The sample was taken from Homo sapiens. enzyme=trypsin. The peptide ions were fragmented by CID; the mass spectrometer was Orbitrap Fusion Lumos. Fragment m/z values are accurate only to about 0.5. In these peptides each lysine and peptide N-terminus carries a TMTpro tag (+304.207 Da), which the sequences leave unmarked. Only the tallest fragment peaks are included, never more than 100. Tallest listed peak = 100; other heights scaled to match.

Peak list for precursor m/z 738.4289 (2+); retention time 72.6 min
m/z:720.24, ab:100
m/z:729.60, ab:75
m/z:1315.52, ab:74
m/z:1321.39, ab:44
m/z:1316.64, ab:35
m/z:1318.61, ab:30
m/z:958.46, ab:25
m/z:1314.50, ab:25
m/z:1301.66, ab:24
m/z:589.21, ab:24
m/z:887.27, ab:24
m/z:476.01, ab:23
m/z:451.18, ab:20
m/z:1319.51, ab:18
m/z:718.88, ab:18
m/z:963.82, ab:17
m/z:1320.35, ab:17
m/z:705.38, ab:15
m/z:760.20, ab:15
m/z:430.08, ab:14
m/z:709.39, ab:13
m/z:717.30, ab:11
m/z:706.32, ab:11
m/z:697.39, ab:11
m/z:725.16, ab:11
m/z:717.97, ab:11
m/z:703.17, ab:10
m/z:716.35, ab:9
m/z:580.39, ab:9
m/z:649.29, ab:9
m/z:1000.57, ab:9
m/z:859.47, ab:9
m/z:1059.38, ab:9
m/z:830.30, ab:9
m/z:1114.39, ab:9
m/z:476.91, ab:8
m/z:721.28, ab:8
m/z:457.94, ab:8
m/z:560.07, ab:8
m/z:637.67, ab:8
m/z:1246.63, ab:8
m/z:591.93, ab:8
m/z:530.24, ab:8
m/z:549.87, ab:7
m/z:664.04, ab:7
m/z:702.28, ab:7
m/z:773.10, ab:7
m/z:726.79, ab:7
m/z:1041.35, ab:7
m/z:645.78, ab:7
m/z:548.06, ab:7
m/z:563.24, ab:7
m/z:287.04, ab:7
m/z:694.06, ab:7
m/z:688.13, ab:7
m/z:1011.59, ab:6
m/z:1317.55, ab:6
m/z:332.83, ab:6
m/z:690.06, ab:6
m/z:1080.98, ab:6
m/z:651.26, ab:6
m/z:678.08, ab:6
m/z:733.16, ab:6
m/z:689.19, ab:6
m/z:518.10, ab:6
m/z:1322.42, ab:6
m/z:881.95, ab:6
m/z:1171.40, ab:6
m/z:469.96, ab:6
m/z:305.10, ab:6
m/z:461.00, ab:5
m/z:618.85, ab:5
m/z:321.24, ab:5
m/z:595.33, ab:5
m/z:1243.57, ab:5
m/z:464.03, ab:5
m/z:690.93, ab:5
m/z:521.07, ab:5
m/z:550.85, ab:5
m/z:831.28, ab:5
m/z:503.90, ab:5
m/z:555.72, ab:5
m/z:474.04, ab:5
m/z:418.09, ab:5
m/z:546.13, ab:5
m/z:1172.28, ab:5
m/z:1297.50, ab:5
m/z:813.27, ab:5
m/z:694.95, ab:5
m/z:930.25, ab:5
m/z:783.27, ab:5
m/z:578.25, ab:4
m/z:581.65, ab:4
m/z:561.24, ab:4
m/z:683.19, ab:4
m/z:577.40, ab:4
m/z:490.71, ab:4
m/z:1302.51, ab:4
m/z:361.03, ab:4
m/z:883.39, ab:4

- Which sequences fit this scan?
  GNLGGGVVTIER
Reliability: 99%

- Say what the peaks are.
  y2-NH3	287.04
b2-H2O	457.94
b2	476.01
b2 iso1	476.91
y4	518.10
b3	589.21
b5	703.17
y6	716.35
parent-H2O 2+	729.60
b6	760.20
y8-NH3	813.27
y8	830.30
y8 iso1	831.28
b7	859.47
y9	887.27
b8	958.46
y10	1000.57
b9-H2O	1041.35
b9	1059.38
y11	1114.39
b11	1301.66
b11 iso1	1302.51

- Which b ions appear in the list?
  b2, b3, b5, b6, b7, b8, b9 and b11.

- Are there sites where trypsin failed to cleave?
  Missed cleavages: none.

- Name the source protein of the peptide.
  Large ribosomal subunit protein eL22 (RPL22, P35268), residues 54 to 65.